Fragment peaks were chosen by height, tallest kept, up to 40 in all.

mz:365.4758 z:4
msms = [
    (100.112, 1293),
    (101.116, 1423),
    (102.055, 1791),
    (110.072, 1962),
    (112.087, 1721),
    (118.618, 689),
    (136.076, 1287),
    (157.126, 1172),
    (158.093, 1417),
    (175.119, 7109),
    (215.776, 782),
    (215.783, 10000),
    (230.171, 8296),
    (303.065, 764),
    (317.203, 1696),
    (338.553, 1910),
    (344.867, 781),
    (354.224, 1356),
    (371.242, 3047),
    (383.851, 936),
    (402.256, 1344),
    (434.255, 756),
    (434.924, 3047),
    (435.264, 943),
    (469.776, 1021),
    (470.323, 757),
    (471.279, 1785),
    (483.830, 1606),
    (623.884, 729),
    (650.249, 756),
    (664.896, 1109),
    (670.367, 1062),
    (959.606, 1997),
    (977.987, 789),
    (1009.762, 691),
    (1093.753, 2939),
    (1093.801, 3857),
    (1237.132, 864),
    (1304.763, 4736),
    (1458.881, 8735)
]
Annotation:
1458.881 → parent
230.171 → cleaved tag
175.119 → y1
371.242 → y3
959.606 → b4
338.553 → y6³⁺
102.055 → Imm-E
112.087 → Imm-R-NH3
317.203 → b1
158.093 → y1-NH3
402.256 → b3²⁺
Likeliest peptide: (tmt)-SEK(tmt)REPVR
Confidence: 99%
Lower-ranked matches: none
Modified residues: a TMT 6/10/11-plex tag on the N-terminus and a TMT 6/10/11-plex tag on K3; Molecular formula: C57[13C]8H113N17[15N]2O18; Explained intensity: 44%; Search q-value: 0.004; Order not fixed by the main ion series: P6-V7

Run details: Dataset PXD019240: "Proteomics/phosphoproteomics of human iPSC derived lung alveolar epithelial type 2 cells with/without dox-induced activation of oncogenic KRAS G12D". The material is from Homo sapiens. The sample was digested using trypsin. Data acquired on Q Exactive HF-X. Charge deconvolution was applied to those fragments whose charge was readable.